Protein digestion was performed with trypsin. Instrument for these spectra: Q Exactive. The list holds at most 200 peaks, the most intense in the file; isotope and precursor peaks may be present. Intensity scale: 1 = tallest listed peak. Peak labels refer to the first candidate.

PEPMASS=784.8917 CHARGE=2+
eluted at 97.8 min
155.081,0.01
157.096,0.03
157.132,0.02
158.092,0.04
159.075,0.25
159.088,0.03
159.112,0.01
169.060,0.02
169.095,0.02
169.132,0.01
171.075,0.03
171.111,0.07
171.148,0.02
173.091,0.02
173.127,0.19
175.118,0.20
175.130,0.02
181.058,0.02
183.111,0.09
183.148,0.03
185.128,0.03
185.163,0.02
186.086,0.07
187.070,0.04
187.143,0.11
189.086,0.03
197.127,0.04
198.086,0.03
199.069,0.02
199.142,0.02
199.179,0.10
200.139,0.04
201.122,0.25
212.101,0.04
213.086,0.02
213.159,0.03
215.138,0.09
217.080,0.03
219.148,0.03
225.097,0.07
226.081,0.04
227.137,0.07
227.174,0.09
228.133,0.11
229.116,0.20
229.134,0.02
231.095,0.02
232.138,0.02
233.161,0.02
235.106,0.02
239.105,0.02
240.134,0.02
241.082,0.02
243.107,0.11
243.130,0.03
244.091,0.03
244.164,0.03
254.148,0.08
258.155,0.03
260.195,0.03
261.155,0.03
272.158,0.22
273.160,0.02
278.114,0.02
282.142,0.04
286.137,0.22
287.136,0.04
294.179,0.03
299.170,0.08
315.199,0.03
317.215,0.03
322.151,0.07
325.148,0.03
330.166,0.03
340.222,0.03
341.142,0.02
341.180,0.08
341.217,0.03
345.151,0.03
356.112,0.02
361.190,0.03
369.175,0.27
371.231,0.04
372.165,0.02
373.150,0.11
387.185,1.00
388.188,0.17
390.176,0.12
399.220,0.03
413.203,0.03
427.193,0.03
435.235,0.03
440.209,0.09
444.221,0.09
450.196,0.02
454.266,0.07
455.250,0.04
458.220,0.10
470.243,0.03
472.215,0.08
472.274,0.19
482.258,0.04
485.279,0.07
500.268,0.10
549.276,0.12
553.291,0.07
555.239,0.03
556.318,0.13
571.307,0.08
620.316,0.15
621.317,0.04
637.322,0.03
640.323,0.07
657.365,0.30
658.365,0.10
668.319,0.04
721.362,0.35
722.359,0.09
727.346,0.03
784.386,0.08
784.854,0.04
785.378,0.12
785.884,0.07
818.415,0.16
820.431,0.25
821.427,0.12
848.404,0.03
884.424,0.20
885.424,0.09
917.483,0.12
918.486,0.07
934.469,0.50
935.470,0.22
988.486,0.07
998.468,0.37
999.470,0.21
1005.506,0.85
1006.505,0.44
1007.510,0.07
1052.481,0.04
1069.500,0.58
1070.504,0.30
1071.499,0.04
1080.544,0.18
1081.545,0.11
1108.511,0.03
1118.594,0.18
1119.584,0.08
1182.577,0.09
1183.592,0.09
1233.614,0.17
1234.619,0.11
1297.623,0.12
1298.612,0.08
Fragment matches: y1 +R 175.118, y2 +M[+15.9949] 322.151, y3 +I 435.235, y4 +N 549.276, y5 +A 620.316, y6 +T 721.362, y7 +Y 884.424, y8 +N 998.468, y9 +A 1069.500, y10 +I 1182.577, y11 +D 1297.623, b2 +TG 159.075, b3 +L 272.158, b4 +D 387.185, b5 +I 500.268, b6 +A 571.307, b8 +NY 848.404, y1-NH3 158.092, y2-CH4SO 258.155, y4-CH4SO 485.279, y5-CH4SO 556.318, y6-CH4SO 657.365, y7-CH4SO 820.431, y8-CH4SO 934.469, y9-CH4SO 1005.506, y9-NH3 1052.481, y10-CH4SO 1118.594, y11-CH4SO 1233.614, b3-H2O 254.148, b4-H2O 369.175, b5-H2O 482.258, b6-H2O 553.291, b7-NH3 668.319, a3 244.164, a5 472.274, internal GLD 286.137, internal TAN 287.136, internal IAN 299.170, internal GLDI 399.220, internal ANYT 450.196, b3 isotope 273.160, b4 isotope 388.188, y5 isotope 621.317, y6-CH4SO isotope 658.365, y6 isotope 722.359, y7-CH4SO isotope 821.427, y7 isotope 885.424, y8-CH4SO isotope 935.470, y8 isotope 999.470, y9-CH4SO isotope 1006.505, y9-CH4SO 2nd isotope 1007.510, y9 isotope 1070.504, y9 2nd isotope 1071.499, y11-CH4SO isotope 1234.619
Candidate: TGLDIANYTANIM[+15.9949]R [near certain, 99%]
Elemental formula: C66H109N19O23S
Matched intensity: 64%
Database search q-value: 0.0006
Measured neutral mass: 1567.769 Da
Stretches of unproven order: T1-G2